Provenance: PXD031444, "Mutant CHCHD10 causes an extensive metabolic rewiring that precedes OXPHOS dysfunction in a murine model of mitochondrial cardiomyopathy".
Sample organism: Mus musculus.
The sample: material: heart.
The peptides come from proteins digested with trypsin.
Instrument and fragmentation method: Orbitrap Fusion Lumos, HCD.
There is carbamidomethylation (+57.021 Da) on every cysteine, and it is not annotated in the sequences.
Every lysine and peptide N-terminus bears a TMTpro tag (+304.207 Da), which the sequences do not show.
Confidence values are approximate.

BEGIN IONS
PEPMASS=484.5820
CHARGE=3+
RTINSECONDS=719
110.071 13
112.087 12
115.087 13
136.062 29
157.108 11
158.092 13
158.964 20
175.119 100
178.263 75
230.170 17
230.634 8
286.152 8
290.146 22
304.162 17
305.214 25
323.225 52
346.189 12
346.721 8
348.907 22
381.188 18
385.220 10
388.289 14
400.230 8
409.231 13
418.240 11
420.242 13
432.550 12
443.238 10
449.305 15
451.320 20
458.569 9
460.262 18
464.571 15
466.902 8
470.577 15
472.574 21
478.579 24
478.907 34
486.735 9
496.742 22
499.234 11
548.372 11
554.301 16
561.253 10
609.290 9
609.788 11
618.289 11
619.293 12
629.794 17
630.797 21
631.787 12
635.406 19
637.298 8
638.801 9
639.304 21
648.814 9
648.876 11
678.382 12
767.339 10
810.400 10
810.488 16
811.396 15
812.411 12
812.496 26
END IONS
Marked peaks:
* 112.087 = imm R-NH3
* 157.108 = y1-H2O
* 158.092 = y1-NH3
* 175.119 = y1
* 230.634 = y3 2+
* 286.152 = y2-H2O
* 304.162 = y2
* 305.214 = intact tag
* 346.189 = b3 2+
* 381.188 = y5 2+
* 420.242 = b1
* 443.238 = y3-NH3
* 460.262 = y3
* 478.579 = parent-H2O 3+
* 478.907 = parent-NH3 3+
* 496.742 = b5 2+
* 630.797 = b7-NH3 2+
Putative peptide: DRDWDRER (fairly high)
Modified residues: only the fixed ones
Calculated mass: 1450.7238 Da
Mass error: +0.3 ppm
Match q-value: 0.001
Taxon: Mus musculus